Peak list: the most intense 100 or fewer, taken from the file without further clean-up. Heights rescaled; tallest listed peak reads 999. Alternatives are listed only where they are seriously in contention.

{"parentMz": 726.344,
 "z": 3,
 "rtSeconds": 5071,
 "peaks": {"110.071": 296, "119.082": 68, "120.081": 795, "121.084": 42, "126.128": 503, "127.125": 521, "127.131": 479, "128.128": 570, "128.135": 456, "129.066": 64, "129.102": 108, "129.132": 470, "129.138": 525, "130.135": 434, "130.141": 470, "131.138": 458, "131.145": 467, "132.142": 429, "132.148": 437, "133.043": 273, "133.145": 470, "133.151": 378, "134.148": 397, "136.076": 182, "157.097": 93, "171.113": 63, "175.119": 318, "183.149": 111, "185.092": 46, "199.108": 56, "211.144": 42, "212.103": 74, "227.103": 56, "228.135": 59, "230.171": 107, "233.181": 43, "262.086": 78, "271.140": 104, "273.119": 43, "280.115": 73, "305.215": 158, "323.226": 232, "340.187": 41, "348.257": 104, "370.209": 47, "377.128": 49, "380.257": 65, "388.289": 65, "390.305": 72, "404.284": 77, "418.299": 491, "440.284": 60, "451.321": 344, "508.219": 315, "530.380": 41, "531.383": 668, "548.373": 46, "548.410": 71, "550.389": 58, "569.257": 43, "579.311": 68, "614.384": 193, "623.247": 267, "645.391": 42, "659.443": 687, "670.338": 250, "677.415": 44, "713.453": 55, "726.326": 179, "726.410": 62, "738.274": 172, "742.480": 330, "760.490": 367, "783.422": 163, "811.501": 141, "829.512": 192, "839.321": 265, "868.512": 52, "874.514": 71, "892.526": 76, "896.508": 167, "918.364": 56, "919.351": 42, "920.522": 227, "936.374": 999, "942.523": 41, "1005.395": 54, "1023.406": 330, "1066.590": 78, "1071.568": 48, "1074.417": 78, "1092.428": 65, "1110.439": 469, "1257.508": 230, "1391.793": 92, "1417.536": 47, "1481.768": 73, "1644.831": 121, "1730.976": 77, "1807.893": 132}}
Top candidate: (tmtpro)-LLQTC(cam)FSSPTDDSMDR [high, 99%]
Chemical formula: C84[13C]7H146N22[15N]2O33S2 | Matched intensity: 75% | Bonds covered: 13 of 15 | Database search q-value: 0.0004 | Protein match: Hsp70-binding protein 1 (Hspbp1, Q6IMX7) | Protein positions: 342-357 | Species: Rattus norvegicus | Residues the ladder does not order: S13-D15
Assignments:
immonium F	120.081
immonium F isotope	121.084
reporter ion	126.128
reporter ion	127.125
reporter ion	127.131
reporter ion	128.128
reporter ion	128.135
reporter ion	129.132
reporter ion	129.138
reporter ion	130.135
reporter ion	130.141
reporter ion	131.138
reporter ion	131.145
reporter ion	132.142
reporter ion	132.148
immonium C(cam)	133.043
reporter ion	133.145
reporter ion	133.151
reporter ion	134.148
SP-CO internal	157.097
PT-CO internal	171.113
y1+	175.119
SP internal	185.092
PT internal	199.108
TC(cam) internal	262.086
y2-NH3+	273.119
tag ion	305.215
a1+	390.305
b1+	418.299
y4+	508.219
b2+	531.383
y5+	623.247
b3+	659.443
y6+	738.274
b4-H2O+	742.480
b4+	760.490
y7+	839.321
a5+	892.526
y8-H2O+	918.364
y8-NH3+	919.351
b5+	920.522
y8+	936.374
y9-H2O+	1005.395
y9+	1023.406
y10-H2O+	1092.428
y10+	1110.439
y11+	1257.508
y12+	1417.536

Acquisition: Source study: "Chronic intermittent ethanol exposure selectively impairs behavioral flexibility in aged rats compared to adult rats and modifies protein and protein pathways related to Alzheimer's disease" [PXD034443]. Taxonomy: Rattus norvegicus. The sample: material: hippocampus; time: young adult (8 weeks old at start); tmt mix: ethanol gavage and water gavage rats; fraction: 4. The proteins had been digested by trypsin. Data acquired on Q Exactive HF.